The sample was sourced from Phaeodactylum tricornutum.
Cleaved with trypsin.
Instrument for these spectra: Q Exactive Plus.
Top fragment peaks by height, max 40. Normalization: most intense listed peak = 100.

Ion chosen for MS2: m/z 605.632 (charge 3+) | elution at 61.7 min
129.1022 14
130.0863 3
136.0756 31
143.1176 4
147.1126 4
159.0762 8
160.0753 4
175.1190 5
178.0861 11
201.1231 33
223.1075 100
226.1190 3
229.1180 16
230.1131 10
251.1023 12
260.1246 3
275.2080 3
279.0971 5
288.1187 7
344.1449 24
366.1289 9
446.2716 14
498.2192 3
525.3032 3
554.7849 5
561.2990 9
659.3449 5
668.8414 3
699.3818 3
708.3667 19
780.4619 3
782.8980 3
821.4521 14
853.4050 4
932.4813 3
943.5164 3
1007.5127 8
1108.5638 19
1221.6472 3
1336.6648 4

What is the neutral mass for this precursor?
Result 1813.874 Da; calc: (m/z − 1.00728) × 3.

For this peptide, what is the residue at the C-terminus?
K, that is, lysine.

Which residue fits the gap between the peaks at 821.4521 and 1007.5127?
Measured gap 186.0606 versus residue mass 186.0641: a match to glutamate (E) with carbamidomethylation.

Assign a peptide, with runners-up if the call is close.
  SYDLDITE(+57.02)IFDGNKK, highly likely

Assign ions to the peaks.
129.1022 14 y1-H2O
130.0863 3 y1-NH3
136.0756 31 Y immonium
143.1176 4 ?
147.1126 4 y1
159.0762 8 ?
160.0753 4 ?
175.1190 5 ?
178.0861 11 ?
201.1231 33 internal DL-CO
223.1075 100 a2
226.1190 3 ?
229.1180 16 internal DL
230.1131 10 ?
251.1023 12 b2
260.1246 3 internal TE(+57.02)-CO
275.2080 3 y2
279.0971 5 internal YD
288.1187 7 internal TE(+57.02)
344.1449 24 internal DLD
366.1289 9 b3
446.2716 14 y4
498.2192 3 ?
525.3032 3 ?
554.7849 5 y9^2+
561.2990 9 y5
659.3449 5 ?
668.8414 3 y11^2+
699.3818 3 ?
708.3667 19 y6
780.4619 3 ?
782.8980 3 y13^2+
821.4521 14 y7
853.4050 4 ?
932.4813 3 ?
943.5164 3 ?
1007.5127 8 y8
1108.5638 19 y9
1221.6472 3 y10
1336.6648 4 y11

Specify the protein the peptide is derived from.
Carbonic anhydrase (CA, Q945G8), residues 54 to 68; it is shared, with other genes numbering 1.